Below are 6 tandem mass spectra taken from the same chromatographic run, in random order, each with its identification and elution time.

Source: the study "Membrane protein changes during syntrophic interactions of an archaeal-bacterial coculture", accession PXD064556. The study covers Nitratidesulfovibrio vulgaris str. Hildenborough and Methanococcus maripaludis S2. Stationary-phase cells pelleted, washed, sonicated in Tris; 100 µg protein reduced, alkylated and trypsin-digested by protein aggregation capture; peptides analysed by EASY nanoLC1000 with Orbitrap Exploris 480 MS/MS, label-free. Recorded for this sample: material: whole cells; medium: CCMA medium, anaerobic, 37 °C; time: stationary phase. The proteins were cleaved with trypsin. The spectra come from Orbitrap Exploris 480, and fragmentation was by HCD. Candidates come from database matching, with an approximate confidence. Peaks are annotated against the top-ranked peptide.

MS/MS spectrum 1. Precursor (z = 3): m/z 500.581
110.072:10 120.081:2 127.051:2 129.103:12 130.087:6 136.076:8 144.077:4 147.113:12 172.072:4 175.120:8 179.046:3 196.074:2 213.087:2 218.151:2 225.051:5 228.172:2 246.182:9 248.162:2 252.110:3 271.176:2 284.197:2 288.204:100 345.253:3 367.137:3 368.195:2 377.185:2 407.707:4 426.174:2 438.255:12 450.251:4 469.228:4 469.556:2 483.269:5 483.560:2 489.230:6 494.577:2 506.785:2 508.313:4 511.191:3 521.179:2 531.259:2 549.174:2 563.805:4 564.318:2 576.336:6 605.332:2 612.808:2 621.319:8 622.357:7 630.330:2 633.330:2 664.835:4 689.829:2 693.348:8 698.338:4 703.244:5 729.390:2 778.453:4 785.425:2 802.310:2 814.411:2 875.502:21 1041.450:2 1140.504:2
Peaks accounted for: 110.072 -> H immonium, 129.103 -> y1-H2O, 130.087 -> y1-NH3, 136.076 -> Y immonium, 144.077 -> a2, 147.113 -> y1, 172.072 -> b2, 228.172 -> y2-H2O, 246.182 -> y2, 345.253 -> y3, 367.137 -> internal DNH, 368.195 -> internal PGVN, 377.185 -> internal VNY, 438.255 -> y8^2, 494.577 -> prec-H2O^3, 506.785 -> y9^2, 508.313 -> y4, 531.259 -> internal PGVNY, 563.805 -> y10^2, 605.332 -> y5-NH3, 612.808 -> y11-NH3^2, 621.319 -> y11^2, 622.357 -> y5, 630.330 -> internal PGVNYV, 664.835 -> y12^2, 693.348 -> y13^2, 778.453 -> y7, 875.502 -> y8
Plausible peptides:
  NGSDNHPGVNYVVK | 0.99
RT (min): 13.3

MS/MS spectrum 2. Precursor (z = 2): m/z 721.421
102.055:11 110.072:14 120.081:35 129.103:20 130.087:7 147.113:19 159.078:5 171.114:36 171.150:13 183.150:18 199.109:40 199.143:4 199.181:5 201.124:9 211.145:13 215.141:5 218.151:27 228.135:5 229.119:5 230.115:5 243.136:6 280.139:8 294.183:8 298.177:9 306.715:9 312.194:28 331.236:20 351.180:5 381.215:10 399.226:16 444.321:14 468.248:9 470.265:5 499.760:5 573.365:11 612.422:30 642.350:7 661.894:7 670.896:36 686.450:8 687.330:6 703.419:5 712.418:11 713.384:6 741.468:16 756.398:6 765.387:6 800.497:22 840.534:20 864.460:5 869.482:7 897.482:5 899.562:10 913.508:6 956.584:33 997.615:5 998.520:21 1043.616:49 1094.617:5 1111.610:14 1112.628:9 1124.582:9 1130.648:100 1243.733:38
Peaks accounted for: 102.055 -> E immonium, 129.103 -> y1-H2O, 130.087 -> y1-NH3, 147.113 -> y1, 171.114 -> a2, 183.150 -> internal PL-CO, 199.109 -> b2, 201.124 -> y2-NH3, 211.145 -> internal PL, 215.141 -> internal LE-CO, 218.151 -> y2, 228.135 -> internal NL, 243.136 -> internal LE, 294.183 -> b3-H2O, 298.177 -> internal PLS, 312.194 -> b3, 331.236 -> y3, 381.215 -> b4-H2O, 399.226 -> b4, 444.321 -> y4, 468.248 -> b5-H2O, 470.265 -> internal NLEI, 573.365 -> y5, 642.350 -> b7, 661.894 -> y13-H2O^2, 670.896 -> y13^2, 686.450 -> y6, 712.418 -> prec-H2O^2, 756.398 -> b8, 800.497 -> y7, 869.482 -> b9, 899.562 -> y8, 956.584 -> y9, 998.520 -> b10, 1043.616 -> y10, 1111.610 -> b11, 1112.628 -> y11-H2O, 1130.648 -> y11, 1243.733 -> y12
Plausible peptides:
  TPLSSGVNLEIIAK | 0.99
RT (min): 31.4

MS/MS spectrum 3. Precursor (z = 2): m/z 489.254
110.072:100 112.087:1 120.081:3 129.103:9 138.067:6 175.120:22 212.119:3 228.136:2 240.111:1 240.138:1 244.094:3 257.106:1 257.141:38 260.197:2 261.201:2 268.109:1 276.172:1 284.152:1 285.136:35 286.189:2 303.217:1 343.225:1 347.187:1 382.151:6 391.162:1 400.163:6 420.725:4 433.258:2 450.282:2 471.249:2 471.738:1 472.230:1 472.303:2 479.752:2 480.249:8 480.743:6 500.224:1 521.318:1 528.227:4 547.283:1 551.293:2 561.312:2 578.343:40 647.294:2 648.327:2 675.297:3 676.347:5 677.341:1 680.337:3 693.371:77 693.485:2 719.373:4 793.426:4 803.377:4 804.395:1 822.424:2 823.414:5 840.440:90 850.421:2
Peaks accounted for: 110.072 -> H immonium, 112.087 -> R-NH3 immonium, 120.081 -> F immonium, 175.120 -> y1, 244.094 -> internal DGA, 257.141 -> a2, 276.172 -> internal FK, 285.136 -> b2, 286.189 -> y2-NH3, 303.217 -> y2, 347.187 -> y6^2, 382.151 -> b3-H2O, 391.162 -> internal FDGA, 400.163 -> b3, 420.725 -> y7^2, 433.258 -> y3-NH3, 450.282 -> y3, 480.249 -> prec-H2O^2, 480.743 -> prec-NH3^2, 500.224 -> a5, 521.318 -> y4, 528.227 -> b5, 561.312 -> y5-NH3, 578.343 -> y5, 647.294 -> a6, 675.297 -> b6, 676.347 -> y6-NH3, 693.371 -> y6, 803.377 -> b7, 822.424 -> y7-H2O, 823.414 -> y7-NH3, 840.440 -> y7
Plausible peptides:
  HFDGAFKR | 0.99
RT (min): 9.9

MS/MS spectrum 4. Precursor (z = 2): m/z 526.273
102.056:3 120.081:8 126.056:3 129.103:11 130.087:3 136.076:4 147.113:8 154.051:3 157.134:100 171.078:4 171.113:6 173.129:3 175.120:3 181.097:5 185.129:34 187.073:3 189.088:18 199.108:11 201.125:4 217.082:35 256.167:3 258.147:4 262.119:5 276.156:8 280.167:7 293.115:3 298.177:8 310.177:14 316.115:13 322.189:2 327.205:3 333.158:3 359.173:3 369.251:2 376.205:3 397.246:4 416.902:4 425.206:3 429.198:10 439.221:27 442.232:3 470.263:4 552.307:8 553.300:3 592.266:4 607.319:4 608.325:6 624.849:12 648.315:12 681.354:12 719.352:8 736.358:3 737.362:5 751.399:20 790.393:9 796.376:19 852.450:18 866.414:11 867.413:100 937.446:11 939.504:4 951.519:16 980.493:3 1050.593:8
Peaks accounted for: 102.056 -> E immonium, 129.103 -> y1-H2O, 130.087 -> y1-NH3, 136.076 -> Y immonium, 147.113 -> y1, 157.134 -> a2, 185.129 -> b2, 187.073 -> internal AD, 256.167 -> b3, 258.147 -> y2-H2O, 276.156 -> y2, 293.115 -> internal YE, 316.115 -> internal ADE, 425.206 -> y7-H2O^2, 429.198 -> internal IADE, 439.221 -> y3, 552.307 -> y4, 681.354 -> y5, 796.376 -> y6, 867.413 -> y7, 980.493 -> y8
Plausible peptides:
  AIADEIYEK | 0.99
Likely interfering peptide: SEIPTVVTPTKDYK [z=3] - 217.082 -> b2, 310.177 -> y2, 553.300 -> y4, 751.399 -> y6, 852.450 -> y7, 951.519 -> y8, 1050.593 -> y9
RT (min): 19.8

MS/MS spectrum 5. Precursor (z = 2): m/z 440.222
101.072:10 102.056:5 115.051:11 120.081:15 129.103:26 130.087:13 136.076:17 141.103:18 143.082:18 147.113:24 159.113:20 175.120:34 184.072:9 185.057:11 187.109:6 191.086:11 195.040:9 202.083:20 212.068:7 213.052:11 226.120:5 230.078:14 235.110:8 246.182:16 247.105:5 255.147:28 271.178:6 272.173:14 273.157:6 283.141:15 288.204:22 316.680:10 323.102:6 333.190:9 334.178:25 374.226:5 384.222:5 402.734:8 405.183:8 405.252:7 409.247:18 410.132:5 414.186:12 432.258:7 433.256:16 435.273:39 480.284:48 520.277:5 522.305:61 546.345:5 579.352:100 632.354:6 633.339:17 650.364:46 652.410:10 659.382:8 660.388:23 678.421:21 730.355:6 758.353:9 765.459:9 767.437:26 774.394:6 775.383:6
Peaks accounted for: 101.072 -> Q immonium, 120.081 -> F immonium, 175.120 -> y1, 202.083 -> a2, 212.068 -> b2-H2O, 213.052 -> b2-NH3, 230.078 -> b2, 271.178 -> y2-NH3, 288.204 -> y2, 316.680 -> y5-H2O^2, 435.273 -> y3, 522.305 -> y4, 632.354 -> y5-H2O, 633.339 -> y5-NH3, 650.364 -> y5
Plausible peptides:
  DNQSFIR | 0.99
Likely interfering peptide: GGSVVAYVK [z=2] - 115.051 -> b2, 147.113 -> y1, 246.182 -> y2, 409.247 -> y3, 480.284 -> y4, 579.352 -> y5, 678.421 -> y6
RT (min): 16.3

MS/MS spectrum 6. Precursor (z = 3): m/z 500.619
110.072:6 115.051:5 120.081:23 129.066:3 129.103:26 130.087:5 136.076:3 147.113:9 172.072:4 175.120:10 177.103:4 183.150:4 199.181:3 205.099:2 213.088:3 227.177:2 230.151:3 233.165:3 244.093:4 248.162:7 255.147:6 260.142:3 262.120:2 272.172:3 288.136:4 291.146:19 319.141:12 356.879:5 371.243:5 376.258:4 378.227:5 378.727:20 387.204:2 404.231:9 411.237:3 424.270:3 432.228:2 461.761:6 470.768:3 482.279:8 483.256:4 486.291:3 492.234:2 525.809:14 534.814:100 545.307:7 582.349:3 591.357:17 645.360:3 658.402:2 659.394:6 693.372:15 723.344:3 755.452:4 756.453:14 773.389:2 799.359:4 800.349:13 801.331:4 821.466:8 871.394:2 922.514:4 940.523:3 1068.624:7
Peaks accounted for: 115.051 -> b2, 120.081 -> F immonium, 129.103 -> y1-H2O, 130.087 -> y1-NH3, 147.113 -> y1, 172.072 -> b3, 177.103 -> internal GF-CO, 205.099 -> internal GF, 230.151 -> y2-H2O, 248.162 -> y2, 262.120 -> internal GGF, 291.146 -> a4, 319.141 -> b4, 376.258 -> y3, 404.231 -> a5, 424.270 -> internal PGIR, 432.228 -> b5, 486.291 -> y9^2, 525.809 -> y10-H2O^2, 534.814 -> y10^2, 582.349 -> y11-H2O^2, 591.357 -> y11^2, 645.360 -> y6, 1068.624 -> y10
Plausible peptides:
  GGGFIPGIRPGDKTK | 0.99
RT (min): 17.2